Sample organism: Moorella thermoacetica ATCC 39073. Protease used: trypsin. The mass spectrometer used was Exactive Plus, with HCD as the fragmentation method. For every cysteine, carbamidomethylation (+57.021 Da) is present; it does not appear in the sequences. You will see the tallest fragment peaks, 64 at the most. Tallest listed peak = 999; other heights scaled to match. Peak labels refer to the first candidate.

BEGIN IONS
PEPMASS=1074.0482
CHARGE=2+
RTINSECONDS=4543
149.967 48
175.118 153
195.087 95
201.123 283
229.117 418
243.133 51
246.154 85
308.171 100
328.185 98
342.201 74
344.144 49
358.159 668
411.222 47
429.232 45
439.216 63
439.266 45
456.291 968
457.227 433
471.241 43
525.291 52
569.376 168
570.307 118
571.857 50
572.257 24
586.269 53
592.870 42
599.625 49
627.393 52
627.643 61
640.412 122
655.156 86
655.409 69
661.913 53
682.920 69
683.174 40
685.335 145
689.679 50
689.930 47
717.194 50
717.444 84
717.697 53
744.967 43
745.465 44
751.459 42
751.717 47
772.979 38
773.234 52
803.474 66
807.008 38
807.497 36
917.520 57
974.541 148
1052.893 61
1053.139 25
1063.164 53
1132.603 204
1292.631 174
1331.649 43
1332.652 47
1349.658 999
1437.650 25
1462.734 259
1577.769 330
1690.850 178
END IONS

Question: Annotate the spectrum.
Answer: 175.118 -> y1 | 246.154 -> y2 | 456.291 -> y4 | 569.376 -> y5 | 640.412 -> y6 | 803.474 -> y7 | 917.520 -> y8 | 974.541 -> y9 | 1132.603 -> y11 | 1292.631 -> y12 | 1349.658 -> y13 | 1462.734 -> y14 | 1577.769 -> y15 | 1690.850 -> y16 | 229.117 -> b2 | 358.159 -> b3 | 457.227 -> b4 | 570.307 -> b5 | 685.335 -> b6 | 439.266 -> y4-NH3 | 1331.649 -> y13-H2O | 439.216 -> b4-H2O | 201.123 -> a2 | 429.232 -> a4 | 243.133 -> internal LE | 328.185 -> internal VLD | 342.201 -> internal LEV | 1332.652 -> y13-H2O M+1

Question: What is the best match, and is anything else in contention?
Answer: DLEVLDIGCGTGNYALPLAR
Confidence: secure

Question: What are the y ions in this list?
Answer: y1, y2, y4, y5, y6, y7, y8, y9, y11, y12, y13, y14, y15 and y16.

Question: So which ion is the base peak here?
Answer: That peak, m/z 1349.658, is y13: the last 13 residues (GCGTGNYALPLAR), charge 1+.

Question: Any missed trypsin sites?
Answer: It has none.